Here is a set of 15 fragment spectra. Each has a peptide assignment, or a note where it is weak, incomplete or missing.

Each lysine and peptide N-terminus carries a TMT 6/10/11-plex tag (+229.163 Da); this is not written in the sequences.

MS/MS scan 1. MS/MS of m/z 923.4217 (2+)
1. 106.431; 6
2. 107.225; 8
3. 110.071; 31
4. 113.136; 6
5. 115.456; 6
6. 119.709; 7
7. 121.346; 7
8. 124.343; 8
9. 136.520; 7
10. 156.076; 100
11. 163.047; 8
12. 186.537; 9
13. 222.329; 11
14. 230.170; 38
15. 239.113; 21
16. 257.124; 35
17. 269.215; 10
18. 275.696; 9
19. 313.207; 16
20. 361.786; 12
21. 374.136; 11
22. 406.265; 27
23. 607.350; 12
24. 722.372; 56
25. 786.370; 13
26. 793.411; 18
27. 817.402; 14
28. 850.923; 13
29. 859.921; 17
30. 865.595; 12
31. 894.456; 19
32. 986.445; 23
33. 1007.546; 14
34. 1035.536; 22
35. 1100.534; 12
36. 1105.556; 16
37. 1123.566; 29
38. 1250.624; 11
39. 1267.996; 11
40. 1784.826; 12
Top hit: none found

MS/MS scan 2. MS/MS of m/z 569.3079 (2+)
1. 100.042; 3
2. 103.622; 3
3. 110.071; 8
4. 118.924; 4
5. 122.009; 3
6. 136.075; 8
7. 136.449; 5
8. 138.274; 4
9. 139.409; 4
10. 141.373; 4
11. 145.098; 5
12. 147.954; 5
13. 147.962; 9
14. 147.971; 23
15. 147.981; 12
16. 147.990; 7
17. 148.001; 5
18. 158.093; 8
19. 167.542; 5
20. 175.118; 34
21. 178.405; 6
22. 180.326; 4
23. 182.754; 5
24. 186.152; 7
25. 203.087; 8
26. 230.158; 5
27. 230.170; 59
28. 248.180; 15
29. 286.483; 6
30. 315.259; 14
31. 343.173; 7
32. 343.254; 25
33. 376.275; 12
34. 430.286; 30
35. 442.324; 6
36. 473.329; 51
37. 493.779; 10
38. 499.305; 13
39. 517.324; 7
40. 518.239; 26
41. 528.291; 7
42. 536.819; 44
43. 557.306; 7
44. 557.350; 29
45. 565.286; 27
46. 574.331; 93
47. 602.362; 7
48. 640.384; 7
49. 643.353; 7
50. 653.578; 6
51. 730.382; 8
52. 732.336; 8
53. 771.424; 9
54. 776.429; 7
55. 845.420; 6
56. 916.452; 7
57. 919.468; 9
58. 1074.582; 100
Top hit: no peptide assigned

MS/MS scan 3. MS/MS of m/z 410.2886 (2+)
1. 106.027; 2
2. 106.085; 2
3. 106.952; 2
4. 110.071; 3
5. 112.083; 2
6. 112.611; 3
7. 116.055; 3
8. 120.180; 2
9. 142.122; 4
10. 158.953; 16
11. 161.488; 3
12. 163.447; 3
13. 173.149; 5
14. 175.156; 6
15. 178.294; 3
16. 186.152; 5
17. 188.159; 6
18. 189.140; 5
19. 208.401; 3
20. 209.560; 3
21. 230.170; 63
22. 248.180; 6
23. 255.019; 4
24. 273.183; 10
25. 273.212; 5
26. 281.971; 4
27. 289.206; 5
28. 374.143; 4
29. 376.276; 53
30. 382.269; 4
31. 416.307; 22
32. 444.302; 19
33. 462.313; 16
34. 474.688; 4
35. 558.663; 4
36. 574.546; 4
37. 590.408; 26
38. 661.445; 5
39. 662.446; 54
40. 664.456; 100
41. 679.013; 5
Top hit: no peptide assigned

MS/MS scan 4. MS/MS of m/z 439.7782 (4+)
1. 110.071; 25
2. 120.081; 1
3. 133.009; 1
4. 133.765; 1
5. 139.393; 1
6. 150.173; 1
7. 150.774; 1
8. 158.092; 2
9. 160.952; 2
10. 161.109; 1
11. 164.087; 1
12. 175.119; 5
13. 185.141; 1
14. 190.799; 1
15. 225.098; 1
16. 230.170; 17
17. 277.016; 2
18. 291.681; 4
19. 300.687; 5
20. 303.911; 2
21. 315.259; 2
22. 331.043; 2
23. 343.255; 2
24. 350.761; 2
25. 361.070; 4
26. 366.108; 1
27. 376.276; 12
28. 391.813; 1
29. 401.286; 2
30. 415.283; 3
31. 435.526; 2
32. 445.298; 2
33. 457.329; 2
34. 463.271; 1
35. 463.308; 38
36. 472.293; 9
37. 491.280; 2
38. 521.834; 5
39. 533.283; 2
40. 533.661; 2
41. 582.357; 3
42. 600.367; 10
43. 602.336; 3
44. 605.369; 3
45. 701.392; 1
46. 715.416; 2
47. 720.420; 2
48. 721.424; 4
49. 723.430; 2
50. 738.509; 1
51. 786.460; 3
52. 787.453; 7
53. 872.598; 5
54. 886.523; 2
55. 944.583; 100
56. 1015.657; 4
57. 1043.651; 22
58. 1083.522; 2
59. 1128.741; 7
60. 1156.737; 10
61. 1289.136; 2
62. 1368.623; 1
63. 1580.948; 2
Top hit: IKEDVLHSK
Probability: 0.98
Not ruled out: -
Mods: only the fixed ones
Share of listed intensity explained: 74%
Fragment matches:
1. 110.071; 25 "imm H"
2. 120.081; 1 "?"
3. 133.009; 1 "?"
4. 133.765; 1 "?"
5. 139.393; 1 "?"
6. 150.173; 1 "?"
7. 150.774; 1 "?"
8. 158.092; 2 "?"
9. 160.952; 2 "?"
10. 161.109; 1 "?"
11. 164.087; 1 "?"
12. 175.119; 5 "?"
13. 185.141; 1 "?"
14. 190.799; 1 "?"
15. 225.098; 1 "internal-HS"
16. 230.170; 17 "tag ion"
17. 277.016; 2 "?"
18. 291.681; 4 "y(3)-H2O 2+"
19. 300.687; 5 "y(3) 2+"
20. 303.911; 2 "?"
21. 315.259; 2 "a(1)"
22. 331.043; 2 "?"
23. 343.255; 2 "b(1)"
24. 350.761; 2 "b(2) 2+"
25. 361.070; 4 "?"
26. 366.108; 1 "?"
27. 376.276; 12 "y(1)"
28. 391.813; 1 "?"
29. 401.286; 2 "?"
30. 415.283; 3 "b(3) 2+"
31. 435.526; 2 "precursor-NH3 4+"
32. 445.298; 2 "y(2)-H2O"
33. 457.329; 2 "?"
34. 463.271; 1 "?"
35. 463.308; 38 "y(2)"
36. 472.293; 9 "?"
37. 491.280; 2 "?"
38. 521.834; 5 "?"
39. 533.283; 2 "?"
40. 533.661; 2 "?"
41. 582.357; 3 "y(3)-H2O"
42. 600.367; 10 "y(3)"
43. 602.336; 3 "internal-KED"
44. 605.369; 3 "?"
45. 701.392; 1 "?"
46. 715.416; 2 "?"
47. 720.420; 2 "?"
48. 721.424; 4 "?"
49. 723.430; 2 "?"
50. 738.509; 1 "?"
51. 786.460; 3 "?"
52. 787.453; 7 "?"
53. 872.598; 5 "?"
54. 886.523; 2 "?"
55. 944.583; 100 "b(4)"
56. 1015.657; 4 "a(5)"
57. 1043.651; 22 "b(5)"
58. 1083.522; 2 "?"
59. 1128.741; 7 "a(6)"
60. 1156.737; 10 "b(6)"
61. 1289.136; 2 "?"
62. 1368.623; 1 "?"
63. 1580.948; 2 "?"

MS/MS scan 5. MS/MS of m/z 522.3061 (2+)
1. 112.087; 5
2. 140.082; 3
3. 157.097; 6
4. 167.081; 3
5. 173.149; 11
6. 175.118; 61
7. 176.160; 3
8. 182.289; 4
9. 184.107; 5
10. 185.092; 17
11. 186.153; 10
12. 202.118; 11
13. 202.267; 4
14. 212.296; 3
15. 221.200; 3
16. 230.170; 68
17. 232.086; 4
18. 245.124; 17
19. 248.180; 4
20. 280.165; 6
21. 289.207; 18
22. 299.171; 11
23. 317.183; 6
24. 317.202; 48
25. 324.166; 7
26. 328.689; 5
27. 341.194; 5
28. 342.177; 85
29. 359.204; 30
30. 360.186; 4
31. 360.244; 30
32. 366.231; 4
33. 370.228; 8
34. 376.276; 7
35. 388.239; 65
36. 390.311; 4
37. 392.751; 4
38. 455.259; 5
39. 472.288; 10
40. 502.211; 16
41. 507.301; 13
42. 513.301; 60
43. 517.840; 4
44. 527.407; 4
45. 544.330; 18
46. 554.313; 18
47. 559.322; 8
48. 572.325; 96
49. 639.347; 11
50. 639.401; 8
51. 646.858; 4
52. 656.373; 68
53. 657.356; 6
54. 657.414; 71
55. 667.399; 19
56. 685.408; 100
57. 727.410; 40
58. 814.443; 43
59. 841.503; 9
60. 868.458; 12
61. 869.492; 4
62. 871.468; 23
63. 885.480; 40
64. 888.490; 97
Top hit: SAPSLPSR
Probability: 0.95
Not ruled out: -
Mods: only the fixed ones
Share of listed intensity explained: 73%
Fragment matches:
1. 112.087; 5 "imm R-NH3"
2. 140.082; 3 "?"
3. 157.097; 6 "internal-PS-CO"
4. 167.081; 3 "internal-PS-H2O"
5. 173.149; 11 "?"
6. 175.118; 61 "y(1)"
7. 176.160; 3 "?"
8. 182.289; 4 "?"
9. 184.107; 5 "?"
10. 185.092; 17 "internal-PS"
11. 186.153; 10 "?"
12. 202.118; 11 "?"
13. 202.267; 4 "?"
14. 212.296; 3 "?"
15. 221.200; 3 "?"
16. 230.170; 68 "tag ion"
17. 232.086; 4 "?"
18. 245.124; 17 "y(2)-NH3"
19. 248.180; 4 "?"
20. 280.165; 6 "y(5) 2+"
21. 289.207; 18 "a(1)"
22. 299.171; 11 "?"
23. 317.183; 6 "?"
24. 317.202; 48 "b(1)"
25. 324.166; 7 "?"
26. 328.689; 5 "y(6) 2+"
27. 341.194; 5 "y(3)-H2O"
28. 342.177; 85 "y(3)-NH3"
29. 359.204; 30 "y(3)"
30. 360.186; 4 "?"
31. 360.244; 30 "a(2)"
32. 366.231; 4 "?"
33. 370.228; 8 "b(2)-H2O"
34. 376.276; 7 "?"
35. 388.239; 65 "b(2)"
36. 390.311; 4 "?"
37. 392.751; 4 "?"
38. 455.259; 5 "y(4)-NH3"
39. 472.288; 10 "y(4)"
40. 502.211; 16 "?"
41. 507.301; 13 "?"
42. 513.301; 60 "precursor-H2O 2+"
43. 517.840; 4 "?"
44. 527.407; 4 "?"
45. 544.330; 18 "a(4)"
46. 554.313; 18 "b(4)-H2O"
47. 559.322; 8 "y(5)"
48. 572.325; 96 "b(4)"
49. 639.347; 11 "y(6)-NH3"
50. 639.401; 8 "?"
51. 646.858; 4 "?"
52. 656.373; 68 "y(6)"
53. 657.356; 6 "?"
54. 657.414; 71 "a(5)"
55. 667.399; 19 "b(5)-H2O"
56. 685.408; 100 "b(5)"
57. 727.410; 40 "y(7)"
58. 814.443; 43 "?"
59. 841.503; 9 "a(7)"
60. 868.458; 12 "?"
61. 869.492; 4 "b(7)"
62. 871.468; 23 "?"
63. 885.480; 40 "?"
64. 888.490; 97 "?"

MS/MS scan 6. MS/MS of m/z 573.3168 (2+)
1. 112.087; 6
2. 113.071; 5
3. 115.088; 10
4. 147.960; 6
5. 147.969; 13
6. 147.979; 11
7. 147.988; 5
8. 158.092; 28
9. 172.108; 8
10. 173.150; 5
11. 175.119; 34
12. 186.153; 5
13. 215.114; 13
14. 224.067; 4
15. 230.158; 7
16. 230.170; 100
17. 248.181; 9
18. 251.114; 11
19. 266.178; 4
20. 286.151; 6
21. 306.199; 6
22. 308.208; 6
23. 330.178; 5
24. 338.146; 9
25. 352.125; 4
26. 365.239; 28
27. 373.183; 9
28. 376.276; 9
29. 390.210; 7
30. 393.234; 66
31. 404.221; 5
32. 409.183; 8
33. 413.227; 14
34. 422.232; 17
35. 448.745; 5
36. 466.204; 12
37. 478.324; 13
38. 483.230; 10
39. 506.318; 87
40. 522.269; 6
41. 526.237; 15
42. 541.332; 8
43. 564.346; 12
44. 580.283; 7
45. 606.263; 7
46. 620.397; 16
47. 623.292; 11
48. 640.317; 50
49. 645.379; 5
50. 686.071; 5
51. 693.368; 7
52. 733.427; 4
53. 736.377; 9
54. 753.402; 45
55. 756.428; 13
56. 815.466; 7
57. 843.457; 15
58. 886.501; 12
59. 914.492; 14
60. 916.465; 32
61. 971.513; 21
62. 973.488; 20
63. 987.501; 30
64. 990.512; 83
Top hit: unassigned

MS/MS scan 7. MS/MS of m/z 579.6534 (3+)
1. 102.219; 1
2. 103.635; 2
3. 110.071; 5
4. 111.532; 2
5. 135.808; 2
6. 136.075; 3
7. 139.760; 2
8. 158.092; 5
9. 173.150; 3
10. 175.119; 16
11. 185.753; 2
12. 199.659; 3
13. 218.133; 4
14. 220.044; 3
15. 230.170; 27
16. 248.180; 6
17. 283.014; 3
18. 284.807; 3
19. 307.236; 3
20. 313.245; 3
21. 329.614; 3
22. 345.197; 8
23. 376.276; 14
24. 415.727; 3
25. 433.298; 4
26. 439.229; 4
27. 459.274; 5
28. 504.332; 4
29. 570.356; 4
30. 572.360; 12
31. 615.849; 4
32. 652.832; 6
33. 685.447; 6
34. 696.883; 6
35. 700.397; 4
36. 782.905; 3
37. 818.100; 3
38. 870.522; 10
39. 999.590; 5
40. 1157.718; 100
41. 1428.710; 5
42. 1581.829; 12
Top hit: no reliable match

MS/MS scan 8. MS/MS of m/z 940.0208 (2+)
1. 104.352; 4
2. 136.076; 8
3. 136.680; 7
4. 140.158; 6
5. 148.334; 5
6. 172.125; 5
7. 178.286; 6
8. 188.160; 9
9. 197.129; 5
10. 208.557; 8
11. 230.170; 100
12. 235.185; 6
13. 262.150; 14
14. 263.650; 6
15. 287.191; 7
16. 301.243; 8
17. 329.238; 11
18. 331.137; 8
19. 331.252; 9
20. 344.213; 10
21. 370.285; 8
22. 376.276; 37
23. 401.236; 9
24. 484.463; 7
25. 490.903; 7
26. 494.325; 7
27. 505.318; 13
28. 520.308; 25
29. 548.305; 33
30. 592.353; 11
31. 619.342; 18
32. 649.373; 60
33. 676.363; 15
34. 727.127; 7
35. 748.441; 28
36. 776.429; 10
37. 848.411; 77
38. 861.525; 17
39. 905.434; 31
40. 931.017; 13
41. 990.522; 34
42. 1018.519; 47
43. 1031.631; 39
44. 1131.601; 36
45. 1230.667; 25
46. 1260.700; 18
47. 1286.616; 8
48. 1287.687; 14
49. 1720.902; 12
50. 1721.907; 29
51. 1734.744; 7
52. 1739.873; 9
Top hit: LQM[+15.9949]LGDDLRTDK
Probability: 0.30
Not ruled out: -
Fragment matches:
1. 104.352; 4 "?"
2. 136.076; 8 "?"
3. 136.680; 7 "?"
4. 140.158; 6 "?"
5. 148.334; 5 "?"
6. 172.125; 5 "?"
7. 178.286; 6 "?"
8. 188.160; 9 "?"
9. 197.129; 5 "?"
10. 208.557; 8 "?"
11. 230.170; 100 "tag ion"
12. 235.185; 6 "?"
13. 262.150; 14 "?"
14. 263.650; 6 "?"
15. 287.191; 7 "?"
16. 301.243; 8 "?"
17. 329.238; 11 "?"
18. 331.137; 8 "?"
19. 331.252; 9 "?"
20. 344.213; 10 "?"
21. 370.285; 8 "?"
22. 376.276; 37 "y(1)"
23. 401.236; 9 "?"
24. 484.463; 7 "?"
25. 490.903; 7 "?"
26. 494.325; 7 "?"
27. 505.318; 13 "?"
28. 520.308; 25 "?"
29. 548.305; 33 "?"
30. 592.353; 11 "y(3)"
31. 619.342; 18 "?"
32. 649.373; 60 "?"
33. 676.363; 15 "?"
34. 727.127; 7 "?"
35. 748.441; 28 "y(4)"
36. 776.429; 10 "?"
37. 848.411; 77 "?"
38. 861.525; 17 "y(5)"
39. 905.434; 31 "?"
40. 931.017; 13 "precursor-H2O 2+"
41. 990.522; 34 "?"
42. 1018.519; 47 "b(7)"
43. 1031.631; 39 "?"
44. 1131.601; 36 "b(8)"
45. 1230.667; 25 "?"
46. 1260.700; 18 "?"
47. 1286.616; 8 "?"
48. 1287.687; 14 "b(9)"
49. 1720.902; 12 "?"
50. 1721.907; 29 "?"
51. 1734.744; 7 "?"
52. 1739.873; 9 "?"

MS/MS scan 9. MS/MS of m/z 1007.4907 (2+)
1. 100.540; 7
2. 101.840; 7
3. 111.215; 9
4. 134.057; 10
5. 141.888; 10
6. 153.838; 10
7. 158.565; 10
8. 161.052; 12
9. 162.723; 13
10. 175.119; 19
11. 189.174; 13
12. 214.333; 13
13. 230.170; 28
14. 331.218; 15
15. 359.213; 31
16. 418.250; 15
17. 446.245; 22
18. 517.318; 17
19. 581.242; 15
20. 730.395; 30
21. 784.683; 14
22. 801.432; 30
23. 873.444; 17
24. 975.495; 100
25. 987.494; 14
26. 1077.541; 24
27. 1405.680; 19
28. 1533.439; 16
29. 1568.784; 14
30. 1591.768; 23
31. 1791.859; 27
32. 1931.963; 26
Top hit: ESVNAAFEM[+15.9949]TLTEGNR
Probability: 0.90
Not ruled out: -
Mods: oxidation on M9
Share of listed intensity explained: 62%
Fragment matches:
1. 100.540; 7 "?"
2. 101.840; 7 "?"
3. 111.215; 9 "?"
4. 134.057; 10 "?"
5. 141.888; 10 "?"
6. 153.838; 10 "?"
7. 158.565; 10 "?"
8. 161.052; 12 "?"
9. 162.723; 13 "?"
10. 175.119; 19 "y(1)"
11. 189.174; 13 "?"
12. 214.333; 13 "?"
13. 230.170; 28 "tag ion"
14. 331.218; 15 "a(1)"
15. 359.213; 31 "b(1)"
16. 418.250; 15 "a(2)"
17. 446.245; 22 "b(2)"
18. 517.318; 17 "a(3)"
19. 581.242; 15 "?"
20. 730.395; 30 "b(5)"
21. 784.683; 14 "?"
22. 801.432; 30 "b(6)"
23. 873.444; 17 "y(8)-CH4SO"
24. 975.495; 100 "precursor-CH4SO 2+"
25. 987.494; 14 "?"
26. 1077.541; 24 "b(8)"
27. 1405.680; 19 "y(13)-CH4SO"
28. 1533.439; 16 "?"
29. 1568.784; 14 "?"
30. 1591.768; 23 "y(15)-CH4SO"
31. 1791.859; 27 "?"
32. 1931.963; 26 "?"

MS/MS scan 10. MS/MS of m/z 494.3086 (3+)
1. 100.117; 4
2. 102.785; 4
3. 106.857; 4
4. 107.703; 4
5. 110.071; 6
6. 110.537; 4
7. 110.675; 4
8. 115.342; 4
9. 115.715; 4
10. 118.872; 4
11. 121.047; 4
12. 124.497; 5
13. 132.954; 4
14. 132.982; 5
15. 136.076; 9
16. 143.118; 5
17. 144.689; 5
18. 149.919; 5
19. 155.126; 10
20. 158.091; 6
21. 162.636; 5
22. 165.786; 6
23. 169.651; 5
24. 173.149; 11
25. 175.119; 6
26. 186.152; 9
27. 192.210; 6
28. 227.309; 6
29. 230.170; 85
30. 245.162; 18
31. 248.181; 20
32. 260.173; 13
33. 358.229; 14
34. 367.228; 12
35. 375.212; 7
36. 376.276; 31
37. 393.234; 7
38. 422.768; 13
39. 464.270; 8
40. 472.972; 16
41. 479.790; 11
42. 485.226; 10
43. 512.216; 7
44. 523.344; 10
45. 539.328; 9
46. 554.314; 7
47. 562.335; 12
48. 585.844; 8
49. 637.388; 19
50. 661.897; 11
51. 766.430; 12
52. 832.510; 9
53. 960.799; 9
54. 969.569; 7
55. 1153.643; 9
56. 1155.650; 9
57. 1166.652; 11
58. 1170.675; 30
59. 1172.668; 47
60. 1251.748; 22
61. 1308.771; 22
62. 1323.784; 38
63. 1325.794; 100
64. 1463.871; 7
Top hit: unidentified

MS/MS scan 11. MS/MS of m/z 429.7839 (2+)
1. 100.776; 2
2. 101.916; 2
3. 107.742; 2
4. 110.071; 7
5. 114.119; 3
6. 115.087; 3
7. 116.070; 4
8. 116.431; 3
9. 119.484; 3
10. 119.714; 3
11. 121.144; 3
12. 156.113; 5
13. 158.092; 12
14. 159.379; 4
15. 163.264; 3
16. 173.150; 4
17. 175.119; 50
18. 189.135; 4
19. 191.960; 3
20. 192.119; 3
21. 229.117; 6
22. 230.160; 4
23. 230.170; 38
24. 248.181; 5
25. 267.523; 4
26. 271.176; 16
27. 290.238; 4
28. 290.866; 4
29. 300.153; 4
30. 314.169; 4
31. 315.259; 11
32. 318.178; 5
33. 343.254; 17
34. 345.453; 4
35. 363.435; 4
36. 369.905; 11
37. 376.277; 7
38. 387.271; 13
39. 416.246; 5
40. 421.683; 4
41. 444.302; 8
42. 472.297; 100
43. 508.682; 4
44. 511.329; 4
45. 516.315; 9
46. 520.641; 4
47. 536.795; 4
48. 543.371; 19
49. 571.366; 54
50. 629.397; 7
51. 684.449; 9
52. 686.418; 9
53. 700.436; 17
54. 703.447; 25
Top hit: no peptide assigned

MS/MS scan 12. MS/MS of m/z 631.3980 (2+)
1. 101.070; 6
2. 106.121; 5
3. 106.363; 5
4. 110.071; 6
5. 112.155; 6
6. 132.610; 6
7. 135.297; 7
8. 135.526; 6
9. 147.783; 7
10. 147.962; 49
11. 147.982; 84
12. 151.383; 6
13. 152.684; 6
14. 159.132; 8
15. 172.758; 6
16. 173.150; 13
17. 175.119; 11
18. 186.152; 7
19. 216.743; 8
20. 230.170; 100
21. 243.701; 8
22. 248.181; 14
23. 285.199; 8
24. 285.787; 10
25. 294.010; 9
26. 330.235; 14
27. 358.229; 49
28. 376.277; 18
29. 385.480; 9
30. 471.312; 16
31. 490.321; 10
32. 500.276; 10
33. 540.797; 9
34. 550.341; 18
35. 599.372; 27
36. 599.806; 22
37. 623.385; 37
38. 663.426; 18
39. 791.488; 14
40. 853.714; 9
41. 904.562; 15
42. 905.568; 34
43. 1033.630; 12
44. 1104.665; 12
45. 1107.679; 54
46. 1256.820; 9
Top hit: QIQISSK
Probability: 0.60
Not ruled out: QLQLSSK, probability 0.10
Fragment matches (first sequence):
1. 101.070; 6 "imm Q"
2. 106.121; 5 "?"
3. 106.363; 5 "?"
4. 110.071; 6 "?"
5. 112.155; 6 "?"
6. 132.610; 6 "?"
7. 135.297; 7 "?"
8. 135.526; 6 "?"
9. 147.783; 7 "?"
10. 147.962; 49 "?"
11. 147.982; 84 "?"
12. 151.383; 6 "?"
13. 152.684; 6 "?"
14. 159.132; 8 "?"
15. 172.758; 6 "?"
16. 173.150; 13 "?"
17. 175.119; 11 "?"
18. 186.152; 7 "?"
19. 216.743; 8 "?"
20. 230.170; 100 "tag ion"
21. 243.701; 8 "?"
22. 248.181; 14 "?"
23. 285.199; 8 "?"
24. 285.787; 10 "?"
25. 294.010; 9 "?"
26. 330.235; 14 "a(1)"
27. 358.229; 49 "b(1)"
28. 376.277; 18 "y(1)"
29. 385.480; 9 "?"
30. 471.312; 16 "b(2)"
31. 490.321; 10 "?"
32. 500.276; 10 "?"
33. 540.797; 9 "?"
34. 550.341; 18 "y(3)"
35. 599.372; 27 "b(3)"
36. 599.806; 22 "?"
37. 623.385; 37 "?"
38. 663.426; 18 "y(4)"
39. 791.488; 14 "y(5)"
40. 853.714; 9 "?"
41. 904.562; 15 "y(6)"
42. 905.568; 34 "?"
43. 1033.630; 12 "?"
44. 1104.665; 12 "?"
45. 1107.679; 54 "?"
46. 1256.820; 9 "?"

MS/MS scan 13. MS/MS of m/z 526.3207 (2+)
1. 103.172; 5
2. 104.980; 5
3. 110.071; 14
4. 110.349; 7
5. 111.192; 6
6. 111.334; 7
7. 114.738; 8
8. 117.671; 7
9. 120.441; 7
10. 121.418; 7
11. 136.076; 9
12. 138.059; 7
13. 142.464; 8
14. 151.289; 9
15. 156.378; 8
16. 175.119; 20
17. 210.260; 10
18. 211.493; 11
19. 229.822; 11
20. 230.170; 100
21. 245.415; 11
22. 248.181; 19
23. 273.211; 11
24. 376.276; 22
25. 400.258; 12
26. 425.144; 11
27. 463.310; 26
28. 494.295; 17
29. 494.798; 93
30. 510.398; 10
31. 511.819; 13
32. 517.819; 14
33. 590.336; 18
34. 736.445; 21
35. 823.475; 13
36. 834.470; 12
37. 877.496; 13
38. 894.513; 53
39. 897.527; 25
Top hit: unknown

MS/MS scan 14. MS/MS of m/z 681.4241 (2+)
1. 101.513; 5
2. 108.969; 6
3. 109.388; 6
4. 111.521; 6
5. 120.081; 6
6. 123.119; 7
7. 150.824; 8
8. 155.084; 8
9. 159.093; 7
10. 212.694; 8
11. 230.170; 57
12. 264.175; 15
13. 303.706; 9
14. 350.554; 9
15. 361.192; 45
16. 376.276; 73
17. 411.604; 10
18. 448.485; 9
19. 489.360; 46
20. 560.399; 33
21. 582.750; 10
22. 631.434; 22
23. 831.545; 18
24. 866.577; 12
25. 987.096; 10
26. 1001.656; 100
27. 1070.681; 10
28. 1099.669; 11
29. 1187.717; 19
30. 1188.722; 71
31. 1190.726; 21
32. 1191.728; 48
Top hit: no reliable match

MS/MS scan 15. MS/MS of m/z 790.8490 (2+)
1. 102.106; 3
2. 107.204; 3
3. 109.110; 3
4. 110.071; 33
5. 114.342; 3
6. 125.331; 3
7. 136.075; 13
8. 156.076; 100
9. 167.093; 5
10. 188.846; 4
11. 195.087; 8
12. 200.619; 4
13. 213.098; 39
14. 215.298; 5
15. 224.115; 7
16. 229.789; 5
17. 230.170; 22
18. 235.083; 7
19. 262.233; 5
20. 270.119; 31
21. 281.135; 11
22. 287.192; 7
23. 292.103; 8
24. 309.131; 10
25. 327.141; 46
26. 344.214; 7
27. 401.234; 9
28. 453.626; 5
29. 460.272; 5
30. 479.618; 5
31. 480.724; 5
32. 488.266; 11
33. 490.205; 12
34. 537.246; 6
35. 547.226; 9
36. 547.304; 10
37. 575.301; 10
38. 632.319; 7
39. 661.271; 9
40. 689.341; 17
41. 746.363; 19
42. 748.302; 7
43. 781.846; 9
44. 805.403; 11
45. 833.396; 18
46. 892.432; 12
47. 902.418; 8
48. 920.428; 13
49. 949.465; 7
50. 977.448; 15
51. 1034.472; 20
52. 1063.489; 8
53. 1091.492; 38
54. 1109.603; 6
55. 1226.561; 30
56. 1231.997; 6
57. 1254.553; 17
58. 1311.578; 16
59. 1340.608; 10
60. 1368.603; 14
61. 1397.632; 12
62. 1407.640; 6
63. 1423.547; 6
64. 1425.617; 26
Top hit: no confident match

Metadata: Sample from Canis lupus familiaris. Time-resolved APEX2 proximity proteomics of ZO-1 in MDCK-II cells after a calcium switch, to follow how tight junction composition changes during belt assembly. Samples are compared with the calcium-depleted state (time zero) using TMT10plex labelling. Enzyme: trypsin. Data were collected on Orbitrap Fusion Lumos.